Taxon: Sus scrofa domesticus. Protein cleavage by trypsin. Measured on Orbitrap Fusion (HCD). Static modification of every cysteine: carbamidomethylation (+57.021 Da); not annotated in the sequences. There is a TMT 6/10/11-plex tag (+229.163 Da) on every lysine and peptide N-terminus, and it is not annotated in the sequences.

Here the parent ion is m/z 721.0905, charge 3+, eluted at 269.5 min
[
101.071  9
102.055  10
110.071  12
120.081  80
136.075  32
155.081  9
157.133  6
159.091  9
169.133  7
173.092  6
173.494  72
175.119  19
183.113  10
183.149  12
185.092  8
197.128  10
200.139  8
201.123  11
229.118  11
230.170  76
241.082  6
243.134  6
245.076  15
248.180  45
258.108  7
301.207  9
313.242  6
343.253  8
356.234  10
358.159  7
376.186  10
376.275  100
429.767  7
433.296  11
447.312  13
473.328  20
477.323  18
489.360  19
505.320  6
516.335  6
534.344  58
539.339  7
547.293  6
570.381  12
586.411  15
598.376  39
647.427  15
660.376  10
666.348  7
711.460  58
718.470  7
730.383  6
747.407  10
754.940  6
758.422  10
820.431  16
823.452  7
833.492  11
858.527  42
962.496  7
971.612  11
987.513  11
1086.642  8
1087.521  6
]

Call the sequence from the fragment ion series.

Precursor neutral mass is 2160.250 Da (m/z 721.0905, charge state 3+).

For the y series, read from the C-terminus and start from water plus a proton (19.018):
y1 376.275: +357.257 = K(+229.16)
y2 477.323: +101.048 = T
y3 534.344: +57.021 = G
y4 647.427: +113.083 = L/I
y5 718.470: +71.043 = A
y6 833.492: +115.022 = D
Difference between MH+ and the last y ion: 1327.76 = residues not identified by this step

b ions: N-terminus first, starting mass one proton (1.007):
b1 301.207: +300.200 = A with the terminal +229.16
b ion 598.376: +297.169 = residues not identified by this step
b ion 711.460: +113.084 = L/I
b ion 858.527: +147.067 = F
b ion 971.612: +113.085 = L/I
b ion 1086.642: +115.030 = D

From b 1086.642, y 833.492 and the neutral mass: 242.13 = a gap (could be E + L/I, in either order)

The steps fix A[297.169]LFLD[242.13]DALGTK, where a mass stands for residues that they leave open. Leu and Ile weigh the same, so both are written L.

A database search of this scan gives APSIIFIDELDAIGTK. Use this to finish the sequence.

- PSI: calculated 297.169, observed 297.169
- EL: calculated 242.127, observed 242.13
Calculated mass 2160.245 Da; observed 2160.250 Da.

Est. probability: 99%
Peak annotations:
376.275	y1
120.081	F immonium
230.170	tag ion
711.460	b5
534.344	y3
858.527	b6
598.376	b4
477.323	y2
245.076	int. DE
647.427	y4
570.381	a4
833.492	y6
229.118	int. ID
971.612	b7
201.123	int. SI
183.113	int. SI-H2O
102.055	E immonium
376.186	int. FID
301.207	b1
1086.642	b8
185.092	int. PS
718.470	y5
358.159	int. IDE
516.335	y3-H2O
243.134	int. EL